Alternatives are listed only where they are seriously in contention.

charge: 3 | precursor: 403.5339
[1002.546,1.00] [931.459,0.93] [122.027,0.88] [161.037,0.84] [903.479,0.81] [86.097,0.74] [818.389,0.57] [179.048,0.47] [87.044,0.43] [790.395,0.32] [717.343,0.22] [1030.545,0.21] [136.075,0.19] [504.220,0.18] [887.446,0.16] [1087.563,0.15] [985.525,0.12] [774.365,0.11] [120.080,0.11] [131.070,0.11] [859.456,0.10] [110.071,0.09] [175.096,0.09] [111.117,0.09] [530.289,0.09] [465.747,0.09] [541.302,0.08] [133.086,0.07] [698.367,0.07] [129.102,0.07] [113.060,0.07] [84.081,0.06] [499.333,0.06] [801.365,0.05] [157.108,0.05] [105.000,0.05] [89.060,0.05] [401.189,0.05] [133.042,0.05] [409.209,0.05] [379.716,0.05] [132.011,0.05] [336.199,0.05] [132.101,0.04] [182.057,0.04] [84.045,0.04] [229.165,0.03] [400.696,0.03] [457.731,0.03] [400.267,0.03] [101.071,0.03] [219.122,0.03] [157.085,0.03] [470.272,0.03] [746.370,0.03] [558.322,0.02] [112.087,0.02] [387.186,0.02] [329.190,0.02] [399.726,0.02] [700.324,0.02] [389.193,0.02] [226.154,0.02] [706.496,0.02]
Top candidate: RMTDGRTLVGC
Assignment confidence: 0.99
Theoretical neutral mass: 1207.5802 Da
Bond coverage: 6 of 10
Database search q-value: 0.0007
Protein's organism: Homo sapiens
Precursor neutral mass: 1207.580 Da
Order taken from the database: R1-T3, G5-R6, L8-V9
Peak identities:
[1002.546,1.00][a9] [931.459,0.93][n/a] [122.027,0.88][y1] [161.037,0.84][y2-H2O] [903.479,0.81][n/a] [86.097,0.74][Imm-L/I] [818.389,0.57][b7] [179.048,0.47][y2] [87.044,0.43][n/a] [790.395,0.32][a7] [717.343,0.22][b6] [1030.545,0.21][b9] [136.075,0.19][n/a] [504.220,0.18][b4] [887.446,0.16][n/a] [1087.563,0.15][b10] [985.525,0.12][n/a] [774.365,0.11][n/a] [120.080,0.11][n/a] [131.070,0.11][n/a] [859.456,0.10][n/a] [110.071,0.09][n/a] [175.096,0.09][n/a] [111.117,0.09][n/a] [530.289,0.09][n/a] [465.747,0.09][n/a] [541.302,0.08][n/a] [133.086,0.07][n/a] [698.367,0.07][n/a] [129.102,0.07][n/a] [113.060,0.07][n/a] [84.081,0.06][n/a] [499.333,0.06][n/a] [801.365,0.05][b7-NH3] [157.108,0.05][n/a] [105.000,0.05][n/a] [89.060,0.05][n/a] [401.189,0.05][b7-NH3(2+)] [133.042,0.05][n/a] [409.209,0.05][n/a] [379.716,0.05][n/a] [132.011,0.05][n/a] [336.199,0.05][n/a] [132.101,0.04][n/a] [182.057,0.04][n/a] [84.045,0.04][n/a] [229.165,0.03][n/a] [400.696,0.03][b7-H2O(2+)] [457.731,0.03][b8-NH3(2+)] [400.267,0.03][n/a] [101.071,0.03][n/a] [219.122,0.03][n/a] [157.085,0.03][n/a] [470.272,0.03][n/a] [746.370,0.03][n/a] [558.322,0.02][n/a] [112.087,0.02][Imm-R-NH3] [387.186,0.02][n/a] [329.190,0.02][n/a] [399.726,0.02][n/a] [700.324,0.02][b6-NH3] [389.193,0.02][b3] [226.154,0.02][n/a] [706.496,0.02][n/a]

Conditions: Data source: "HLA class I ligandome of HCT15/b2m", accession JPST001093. The sample derives from Homo sapiens. There was no protease digestion in this experiment. Instrument of acquisition: Q Exactive.